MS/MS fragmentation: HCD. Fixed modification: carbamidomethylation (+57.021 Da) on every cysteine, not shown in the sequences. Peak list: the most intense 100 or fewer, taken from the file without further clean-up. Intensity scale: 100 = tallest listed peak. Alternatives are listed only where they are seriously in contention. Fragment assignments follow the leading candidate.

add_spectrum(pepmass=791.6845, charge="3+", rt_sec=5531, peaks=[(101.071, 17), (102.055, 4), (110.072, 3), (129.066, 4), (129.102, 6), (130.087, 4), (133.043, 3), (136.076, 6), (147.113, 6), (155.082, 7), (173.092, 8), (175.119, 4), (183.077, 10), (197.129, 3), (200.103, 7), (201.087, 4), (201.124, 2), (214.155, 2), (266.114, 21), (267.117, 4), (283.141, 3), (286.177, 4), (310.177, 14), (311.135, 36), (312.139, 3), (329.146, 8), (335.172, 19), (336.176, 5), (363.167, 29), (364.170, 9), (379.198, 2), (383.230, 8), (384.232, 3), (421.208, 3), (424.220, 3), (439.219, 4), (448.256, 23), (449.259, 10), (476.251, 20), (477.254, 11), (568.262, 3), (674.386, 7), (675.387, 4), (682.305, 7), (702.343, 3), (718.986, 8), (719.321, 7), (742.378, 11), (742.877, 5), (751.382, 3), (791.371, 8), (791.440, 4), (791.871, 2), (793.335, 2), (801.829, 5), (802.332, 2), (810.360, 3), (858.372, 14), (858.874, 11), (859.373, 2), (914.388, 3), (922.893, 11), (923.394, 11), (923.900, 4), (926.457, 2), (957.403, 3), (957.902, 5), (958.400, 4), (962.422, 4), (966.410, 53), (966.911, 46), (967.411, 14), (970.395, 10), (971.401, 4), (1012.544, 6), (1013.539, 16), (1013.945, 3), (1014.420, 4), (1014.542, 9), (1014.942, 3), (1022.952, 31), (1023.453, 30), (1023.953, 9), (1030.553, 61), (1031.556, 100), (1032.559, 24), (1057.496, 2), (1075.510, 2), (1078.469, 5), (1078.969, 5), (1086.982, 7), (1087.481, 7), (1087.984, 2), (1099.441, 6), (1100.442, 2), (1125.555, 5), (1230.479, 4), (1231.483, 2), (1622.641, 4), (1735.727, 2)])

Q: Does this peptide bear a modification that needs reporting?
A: Yes; deamidation on Q16.

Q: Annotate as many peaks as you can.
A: y(1) +K (147.11); y(2) +Y (310.18); y(3) +E (439.22); y(4) +Q[+0.9840] (568.26); y(5) +N (682.31); y(6) +Q (810.36); y(7) +C (970.40); y(8) +E (1099.44); y(9) +M (1230.48); y(12)++ +RSE (801.83); y(13)++ +L (858.37); y(14)++ +E (922.89); y(15)++ +S (966.41); y(16)++ +L (1022.95); y(17)++ +Q (1086.98); b(2) +EA (201.09); b(3) +Q (329.15); y(1)-H2O (129.10); y(1)-NH3 (130.09); y(3)-H2O (421.21); y(6)-NH3 (793.34); y(14)-NH3++ (914.39); y(15)-H2O++ (957.40); y(15)-NH3++ (957.90); y(16)-H2O++ (1013.95); y(17)-NH3++ (1078.47); b(2)-H2O (183.08); b(3)-H2O (311.14); b(4)-H2O (424.22); b(10)-H2O (1125.56); a(1) (102.06); a(2) (173.09); int AQ (200.10); int LS (201.12); imm. Q (101.07); imm. C(cam) (133.04); imm. Y (136.08); b(3)-H2O isotope (312.14); y(12)++ isotope (802.33); y(13)++ isotope (858.87); y(13)++ 2nd isotope (859.37); y(14)++ isotope (923.39); y(14)++ 2nd isotope (923.90); y(15)-NH3++ isotope (958.40); y(15)++ isotope (966.91); y(15)++ 2nd isotope (967.41); y(7) isotope (971.40); y(16)++ isotope (1023.45); y(16)++ 2nd isotope (1023.95); y(17)-NH3++ isotope (1078.97); y(17)++ isotope (1087.48); y(17)++ 2nd isotope (1087.98); y(8) isotope (1100.44); y(9) isotope (1231.48)

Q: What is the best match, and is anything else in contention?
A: EAQLSELRSEMECQNQ[+0.9840]EYK
Confidence: 0.95
Other possibilities: -